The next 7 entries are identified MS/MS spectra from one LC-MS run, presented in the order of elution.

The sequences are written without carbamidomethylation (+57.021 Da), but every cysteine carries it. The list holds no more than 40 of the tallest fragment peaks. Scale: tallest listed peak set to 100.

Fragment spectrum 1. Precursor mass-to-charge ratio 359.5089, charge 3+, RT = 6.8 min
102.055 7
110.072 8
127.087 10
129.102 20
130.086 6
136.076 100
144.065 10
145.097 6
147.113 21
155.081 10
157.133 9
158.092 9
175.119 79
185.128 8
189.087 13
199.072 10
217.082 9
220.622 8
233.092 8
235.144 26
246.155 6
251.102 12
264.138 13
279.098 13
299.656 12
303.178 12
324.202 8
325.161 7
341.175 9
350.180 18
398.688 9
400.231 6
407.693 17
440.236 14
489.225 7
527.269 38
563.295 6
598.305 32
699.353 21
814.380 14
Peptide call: VYDTASHQR (very strong)
Monoisotopic mass: 1075.5047 Da
Peak labels:
110.072 → imm H
136.076 → imm Y
158.092 → y1-NH3
175.119 → y1
189.087 → internal DT-CO
199.072 → internal DT-H2O
217.082 → internal DT
220.622 → y3++
235.144 → a2
251.102 → internal YD-CO
264.138 → y4++
279.098 → internal YD
299.656 → y5++
303.178 → y2
341.175 → y6-H2O++
350.180 → y6++
398.688 → y7-H2O++
407.693 → y7++
440.236 → y3
489.225 → y8++
527.269 → y4
598.305 → y5
699.353 → y6
814.380 → y7

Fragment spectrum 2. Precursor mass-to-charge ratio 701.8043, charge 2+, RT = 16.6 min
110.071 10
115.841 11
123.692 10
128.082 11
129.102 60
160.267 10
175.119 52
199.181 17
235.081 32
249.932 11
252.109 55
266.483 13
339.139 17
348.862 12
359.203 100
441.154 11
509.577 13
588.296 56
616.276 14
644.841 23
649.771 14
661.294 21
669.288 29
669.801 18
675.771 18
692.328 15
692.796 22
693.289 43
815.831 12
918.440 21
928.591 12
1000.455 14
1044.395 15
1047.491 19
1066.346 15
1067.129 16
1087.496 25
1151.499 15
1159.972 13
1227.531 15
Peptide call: NHSM(ox)NSLEDPSR (strong)
Monoisotopic mass: 1401.5943 Da
Peak labels:
110.071 → imm H
175.119 → y1
235.081 → b2-NH3
252.109 → b2
339.139 → b3
359.203 → y3
669.801 → precursor-CH4SO++
692.796 → precursor-H2O++
693.289 → precursor-NH3++
1044.395 → b9
1087.496 → y10-CH4SO
1151.499 → y10

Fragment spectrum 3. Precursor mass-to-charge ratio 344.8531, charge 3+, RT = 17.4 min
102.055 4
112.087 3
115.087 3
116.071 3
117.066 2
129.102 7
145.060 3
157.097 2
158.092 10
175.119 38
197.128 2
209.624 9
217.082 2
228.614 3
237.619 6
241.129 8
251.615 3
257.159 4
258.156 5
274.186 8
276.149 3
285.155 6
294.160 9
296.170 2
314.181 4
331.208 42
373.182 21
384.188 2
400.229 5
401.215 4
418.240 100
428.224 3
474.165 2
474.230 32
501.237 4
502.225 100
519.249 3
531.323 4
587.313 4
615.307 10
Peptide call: TRDEISGVR (very strong)
Monoisotopic mass: 1031.5360 Da
Peak labels:
102.055 → imm E
112.087 → imm R-NH3
117.066 → internal SG-CO
129.102 → internal GV-CO
145.060 → internal SG
157.097 → internal GV
158.092 → y1-NH3
175.119 → y1
209.624 → y4++
241.129 → b2-NH3
251.615 → b4++
257.159 → y2-NH3
258.156 → b2
274.186 → y2
314.181 → y3-NH3
331.208 → y3
373.182 → b3
400.229 → y4-H2O
401.215 → y4-NH3
418.240 → y4
474.230 → a4
502.225 → b4
531.323 → y5
587.313 → a5
615.307 → b5

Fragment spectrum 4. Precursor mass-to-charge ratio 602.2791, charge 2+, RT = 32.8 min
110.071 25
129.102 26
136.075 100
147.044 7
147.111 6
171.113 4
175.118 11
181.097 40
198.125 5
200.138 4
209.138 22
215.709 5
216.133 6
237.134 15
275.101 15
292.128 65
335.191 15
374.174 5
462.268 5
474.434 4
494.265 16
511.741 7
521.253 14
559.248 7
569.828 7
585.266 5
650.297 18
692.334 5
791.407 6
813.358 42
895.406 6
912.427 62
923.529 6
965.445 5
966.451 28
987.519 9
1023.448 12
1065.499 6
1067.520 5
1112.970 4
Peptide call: YQVYEGETSK (very strong)
Monoisotopic mass: 1202.5455 Da
Peak labels:
129.102 → y1-H2O
136.075 → imm Y
147.111 → y1
216.133 → y2-H2O
275.101 → b2-NH3
292.128 → b2
335.191 → y3
511.741 → y9-H2O++
521.253 → y5
650.297 → y6
813.358 → y7
895.406 → y8-NH3
912.427 → y8

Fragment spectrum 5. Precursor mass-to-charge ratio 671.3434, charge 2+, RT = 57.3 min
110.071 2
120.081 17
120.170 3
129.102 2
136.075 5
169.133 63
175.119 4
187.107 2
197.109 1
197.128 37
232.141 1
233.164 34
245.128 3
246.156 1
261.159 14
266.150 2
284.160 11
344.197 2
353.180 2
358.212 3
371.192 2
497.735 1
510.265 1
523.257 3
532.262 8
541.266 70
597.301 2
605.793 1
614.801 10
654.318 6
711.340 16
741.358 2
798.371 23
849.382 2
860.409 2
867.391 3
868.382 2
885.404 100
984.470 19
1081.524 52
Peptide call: IFPVSSGGSTYAR (very strong)
Monoisotopic mass: 1340.6725 Da
Peak labels:
120.081 → imm F
136.075 → imm Y
169.133 → internal PV-CO
175.119 → y1
187.107 → internal VS
197.128 → internal PV
233.164 → a2
245.128 → internal FP
246.156 → y2
261.159 → b2
266.150 → internal PVS-H2O
284.160 → internal PVS
344.197 → internal FPV
358.212 → b3
371.192 → internal PVSS
510.265 → y4
532.262 → y11-H2O++
541.266 → y11++
597.301 → y5
605.793 → y12-H2O++
614.801 → y12++
654.318 → y6
711.340 → y7
798.371 → y8
867.391 → y9-H2O
868.382 → y9-NH3
885.404 → y9
984.470 → y10
1081.524 → y11

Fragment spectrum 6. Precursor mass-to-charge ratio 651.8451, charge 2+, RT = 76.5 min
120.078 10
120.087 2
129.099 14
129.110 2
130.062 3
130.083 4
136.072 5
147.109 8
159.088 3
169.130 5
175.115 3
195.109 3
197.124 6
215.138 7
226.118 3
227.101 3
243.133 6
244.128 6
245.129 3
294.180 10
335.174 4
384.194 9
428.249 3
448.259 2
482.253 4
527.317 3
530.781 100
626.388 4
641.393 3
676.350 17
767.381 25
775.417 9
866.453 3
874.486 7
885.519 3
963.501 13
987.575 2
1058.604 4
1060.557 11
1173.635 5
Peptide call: IEPPVPFQYGR (strong)
Monoisotopic mass: 1301.6768 Da
Peak labels:
215.138 → a2
227.101 → internal EP
243.133 → b2
245.129 → internal PF
294.180 → internal PPV
384.194 → y6++
482.253 → y8++
530.781 → y9++
767.381 → y6
866.453 → y7
963.501 → y8
1060.557 → y9

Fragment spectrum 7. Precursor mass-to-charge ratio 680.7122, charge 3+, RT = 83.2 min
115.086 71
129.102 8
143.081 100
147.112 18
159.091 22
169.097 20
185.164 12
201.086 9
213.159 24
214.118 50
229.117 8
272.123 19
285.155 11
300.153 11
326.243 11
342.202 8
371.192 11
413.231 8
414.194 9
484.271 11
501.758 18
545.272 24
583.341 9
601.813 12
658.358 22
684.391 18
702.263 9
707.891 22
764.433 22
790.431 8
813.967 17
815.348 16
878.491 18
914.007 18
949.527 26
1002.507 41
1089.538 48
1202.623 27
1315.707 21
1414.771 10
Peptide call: AAAAEVLVLLSPDSKEEAVK (very strong)
Monoisotopic mass: 2039.1150 Da
Peak labels:
115.086 → a2
129.102 → y1-H2O
143.081 → b2
147.112 → y1
185.164 → internal VL-CO
201.086 → internal AE
213.159 → internal VL
214.118 → b3
229.117 → internal EV
272.123 → internal AAE
285.155 → b4
300.153 → internal AEV
326.243 → internal LVL
342.202 → internal EVL
371.192 → internal AAEV
414.194 → b5
501.758 → y9++
545.272 → y10++
601.813 → y11++
658.358 → y12++
707.891 → y13++
764.433 → y14++
790.431 → y7
813.967 → y15++
878.491 → y16++
914.007 → y17++
949.527 → y18++
1002.507 → y9
1089.538 → y10
1202.623 → y11
1315.707 → y12
1414.771 → y13

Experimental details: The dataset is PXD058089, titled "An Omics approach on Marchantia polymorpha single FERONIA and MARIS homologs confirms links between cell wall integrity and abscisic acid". This one is from Marchantia polymorpha. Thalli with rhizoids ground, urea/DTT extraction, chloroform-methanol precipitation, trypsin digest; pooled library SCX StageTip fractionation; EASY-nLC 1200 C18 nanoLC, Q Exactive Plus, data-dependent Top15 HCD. Recorded for this sample: run type: fraction series; material: thallus with rhizoids; pooled conditions: Tak-1, Tak-2, Mpfer-1, Mpmri-1; extract: strong cation exchange fractionation; fraction: SCX fraction 8. The digesting enzyme was trypsin. MS instrument: Q Exactive Plus | fragmentation: HCD.